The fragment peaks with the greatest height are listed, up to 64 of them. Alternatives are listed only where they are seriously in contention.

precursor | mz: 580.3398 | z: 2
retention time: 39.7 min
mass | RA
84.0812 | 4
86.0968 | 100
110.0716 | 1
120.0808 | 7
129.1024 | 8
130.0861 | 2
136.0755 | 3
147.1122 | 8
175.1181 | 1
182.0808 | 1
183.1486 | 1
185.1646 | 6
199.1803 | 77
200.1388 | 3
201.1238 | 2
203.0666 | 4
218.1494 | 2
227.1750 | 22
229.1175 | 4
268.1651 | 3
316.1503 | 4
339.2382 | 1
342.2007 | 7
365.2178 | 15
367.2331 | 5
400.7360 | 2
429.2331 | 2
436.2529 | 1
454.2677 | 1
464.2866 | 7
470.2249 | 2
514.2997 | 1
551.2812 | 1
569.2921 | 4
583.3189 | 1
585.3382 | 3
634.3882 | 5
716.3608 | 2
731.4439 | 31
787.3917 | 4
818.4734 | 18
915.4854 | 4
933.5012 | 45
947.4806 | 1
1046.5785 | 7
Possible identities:
#1 LLDSPGLVFAK (secure, 99%)
Molecular formula: C55H90N12O15 | Calculated monoisotopic mass: 1158.6649 Da | Error: +0.2 ppm | Intensity explained: 93% | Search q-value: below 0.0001 | Precursor neutral mass: 1158.665 Da | Order taken from the database: G6-L7
Annotated peaks:
* 86.10 = imm. L/I
* 199.18 = a2
* 933.50 = y9
* 731.44 = y7
* 227.18 = b2
* 818.47 = y8
* 365.22 = y3
* 147.11 = y1
* 129.10 = y1-H2O
* 464.29 = y4
* 120.08 = imm. F
* 342.20 = b3
* 1046.58 = y10
* 634.39 = y6
* 367.23 = PGLV internal
* 203.07 = DS internal
* 915.49 = y9-H2O
* 229.12 = LD internal
* 84.08 = imm. K-NH3
* 316.15 = LDS internal
* 200.14 = y2-H2O
* 585.34 = PGLVFA internal
* 268.17 = PGL internal
* 218.15 = y2
* 400.74 = y8-H2O++
* 130.09 = y1-NH3
* 429.23 = b4
* 201.12 = y2-NH3
* 514.30 = PGLVF internal

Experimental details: Sample from Nezara viridula. Digestion enzyme: trypsin. Instrument for these spectra: Q Exactive Plus.